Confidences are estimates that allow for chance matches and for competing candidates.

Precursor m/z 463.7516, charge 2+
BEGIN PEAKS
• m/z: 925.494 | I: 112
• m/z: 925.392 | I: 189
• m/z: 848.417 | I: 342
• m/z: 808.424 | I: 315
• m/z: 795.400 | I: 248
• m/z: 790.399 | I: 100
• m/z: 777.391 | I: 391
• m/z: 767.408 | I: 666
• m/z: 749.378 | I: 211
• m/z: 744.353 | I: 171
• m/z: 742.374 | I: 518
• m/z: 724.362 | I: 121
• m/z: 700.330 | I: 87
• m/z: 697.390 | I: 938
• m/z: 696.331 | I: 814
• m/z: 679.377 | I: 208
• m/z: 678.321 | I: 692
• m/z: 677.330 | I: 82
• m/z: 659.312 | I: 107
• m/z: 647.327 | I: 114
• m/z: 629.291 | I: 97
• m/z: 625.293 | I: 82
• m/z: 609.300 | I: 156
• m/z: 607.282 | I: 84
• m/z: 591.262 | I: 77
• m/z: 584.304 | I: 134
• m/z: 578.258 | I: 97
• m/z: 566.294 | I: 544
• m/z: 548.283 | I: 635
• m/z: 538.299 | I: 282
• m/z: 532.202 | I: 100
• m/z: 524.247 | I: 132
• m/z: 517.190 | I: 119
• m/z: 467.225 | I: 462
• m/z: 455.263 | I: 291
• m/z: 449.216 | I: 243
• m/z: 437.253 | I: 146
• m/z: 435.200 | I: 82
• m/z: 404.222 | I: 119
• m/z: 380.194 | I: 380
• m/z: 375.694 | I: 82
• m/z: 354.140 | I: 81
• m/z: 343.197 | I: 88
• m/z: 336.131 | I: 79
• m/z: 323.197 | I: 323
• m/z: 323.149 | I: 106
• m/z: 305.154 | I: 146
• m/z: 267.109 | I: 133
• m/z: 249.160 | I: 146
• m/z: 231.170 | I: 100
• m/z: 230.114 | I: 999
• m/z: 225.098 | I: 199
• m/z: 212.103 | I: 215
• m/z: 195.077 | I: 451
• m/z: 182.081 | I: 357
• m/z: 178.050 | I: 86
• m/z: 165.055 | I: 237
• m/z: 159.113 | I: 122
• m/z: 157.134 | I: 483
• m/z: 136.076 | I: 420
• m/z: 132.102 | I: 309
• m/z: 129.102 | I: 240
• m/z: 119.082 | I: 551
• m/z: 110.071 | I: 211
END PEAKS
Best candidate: TQLEHSVL
Probability correct: 99%
Mods: none | Formula: C40H67N11O14 | Calculated mass: 925.4869 Da | Error: +1.9 ppm | Matched intensity: 54% | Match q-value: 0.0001 | Protein: Sentrin-specific protease 7 (SENP7, Q9BQF6) | Residues: 602-609 | Neutral mass: 925.489 Da
Fragment annotation: b2 230.114; y6 697.390; b6 696.331; b6-H2O 678.321; a7 767.408; y5-H2O 566.294; int(LEHS) 467.225; b7-H2O 777.391; int(LEH) 380.194; y7-NH3 808.424; y1 132.102; y4 455.263; b7 795.400; b2-H2O 212.103; imm H 110.071; y6-H2O 679.377; int(HS) 225.098; b5 609.300; b5²⁺ 305.154; y4-H2O 437.253; y5 584.304; int(EH) 267.109; y7-H2O²⁺ 404.222; y2 231.170; b3 343.197; int(EHS) 354.140; int(EHS-H2O) 336.131

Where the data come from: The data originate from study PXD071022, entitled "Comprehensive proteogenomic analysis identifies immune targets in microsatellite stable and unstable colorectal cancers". The analysed material came from Homo sapiens. Sample conditions: material: primary tumor tissue (colon); clinical group: colorectal adenocarcinoma; extract: HLA class I peptides (W6/32 immunoprecipitation). The peptides under study were measured in the absence of a protease digestion step. The measurements were made on Orbitrap Ascend.